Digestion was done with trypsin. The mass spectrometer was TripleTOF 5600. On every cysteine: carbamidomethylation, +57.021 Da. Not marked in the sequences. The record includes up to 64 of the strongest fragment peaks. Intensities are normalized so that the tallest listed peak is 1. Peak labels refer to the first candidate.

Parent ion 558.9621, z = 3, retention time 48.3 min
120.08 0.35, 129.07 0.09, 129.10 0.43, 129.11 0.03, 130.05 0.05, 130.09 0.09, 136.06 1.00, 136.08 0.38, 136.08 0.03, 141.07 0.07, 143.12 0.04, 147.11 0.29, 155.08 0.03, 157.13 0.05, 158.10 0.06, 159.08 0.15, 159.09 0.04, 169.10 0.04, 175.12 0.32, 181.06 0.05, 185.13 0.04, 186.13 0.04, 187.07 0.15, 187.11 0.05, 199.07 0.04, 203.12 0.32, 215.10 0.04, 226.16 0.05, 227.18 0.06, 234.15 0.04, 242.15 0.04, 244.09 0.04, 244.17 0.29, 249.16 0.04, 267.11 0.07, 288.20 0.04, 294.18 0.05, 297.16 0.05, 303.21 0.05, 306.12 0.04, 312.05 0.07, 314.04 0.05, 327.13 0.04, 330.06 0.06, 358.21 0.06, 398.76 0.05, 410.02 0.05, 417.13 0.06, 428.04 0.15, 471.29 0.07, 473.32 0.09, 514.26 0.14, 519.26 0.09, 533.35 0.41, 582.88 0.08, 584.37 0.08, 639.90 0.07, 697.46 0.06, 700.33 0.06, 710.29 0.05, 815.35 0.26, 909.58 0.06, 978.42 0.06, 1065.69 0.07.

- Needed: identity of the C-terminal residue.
  Lysine, written K.

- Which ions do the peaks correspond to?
  - y1-H2O, 129.10
- y1-NH3, 130.09
- immonium Y, 136.08
- y1, 147.11
- y2-H2O, 226.16
- y2, 244.17
- y3, 358.21
- internal N[Deamidated]GED, 417.13
- y4, 471.29
- b4, 514.26
- y5, 584.37
- y6, 697.46
- b6, 700.33
- b7, 815.35
- b8, 978.42

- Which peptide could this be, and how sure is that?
  1. RLEN[Deamidated]GEDYLLINPK, probability 0.95

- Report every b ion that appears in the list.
  b4, b6, b7 and b8.

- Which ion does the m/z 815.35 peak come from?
  The peak at m/z 815.35 is the ion b7, which here means the first 7 residues (RLENGED), charge 1+.